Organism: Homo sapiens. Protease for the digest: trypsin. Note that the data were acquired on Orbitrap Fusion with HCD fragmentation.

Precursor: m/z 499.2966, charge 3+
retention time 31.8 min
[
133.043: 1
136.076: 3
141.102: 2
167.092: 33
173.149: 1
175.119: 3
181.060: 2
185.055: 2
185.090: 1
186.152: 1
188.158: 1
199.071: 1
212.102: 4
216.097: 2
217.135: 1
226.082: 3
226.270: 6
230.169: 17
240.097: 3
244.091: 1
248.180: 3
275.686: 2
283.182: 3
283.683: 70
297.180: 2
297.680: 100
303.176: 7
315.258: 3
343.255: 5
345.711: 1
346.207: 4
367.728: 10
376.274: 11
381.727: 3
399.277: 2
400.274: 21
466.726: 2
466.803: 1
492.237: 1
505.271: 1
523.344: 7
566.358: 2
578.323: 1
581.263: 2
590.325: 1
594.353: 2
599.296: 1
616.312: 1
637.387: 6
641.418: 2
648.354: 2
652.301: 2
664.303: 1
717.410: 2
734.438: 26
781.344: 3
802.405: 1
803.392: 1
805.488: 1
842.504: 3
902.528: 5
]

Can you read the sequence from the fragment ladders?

Neutral precursor mass: 1494.868 Da, from m/z 499.2966 at charge 3+.

Beginning at water plus a proton (19.018), read the y ions from the C-terminus:
y1 376.274: +357.256 = K(+229.16)
y2 523.344: +147.070 = F
y3 637.387: +114.043 = N
y4 734.438: +97.051 = P
y6 902.528: +168.090 = possibly A + P
Interval from the last y ion to the full peptide (MH+): 593.35 = a gap, not read here

Stepping through the b ions from the N-terminus, beginning from a proton (1.007):
b1 343.255: +342.248 = L/I with the terminal +229.16
b2 400.274: +57.019 = G
b3 594.353: +194.079 = H(+57.02)

Combined: (+229.16)-LGH(+57.02)<168.090>PNFK(+229.16). These steps give only the mass of each gap. I and L are not distinguished.

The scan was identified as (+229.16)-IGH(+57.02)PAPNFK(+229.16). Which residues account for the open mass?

- PA: calculated 168.090, observed 168.090
Whole peptide: calculated 1494.871 Da, measured 1494.868.

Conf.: 90%
Fragment ions: 376.274 y1, 523.344 y2, 637.387 y3, 734.438 y4, 367.728 y4^2, 902.528 y6, 343.255 b1, 400.274 b2, 594.353 b3, 297.680 b3^2, 346.207 b4^2, 381.727 b5^2, 717.410 y4-NH3, 315.258 a1, 566.358 a3, 212.102 int. PN, 230.169 cleaved tag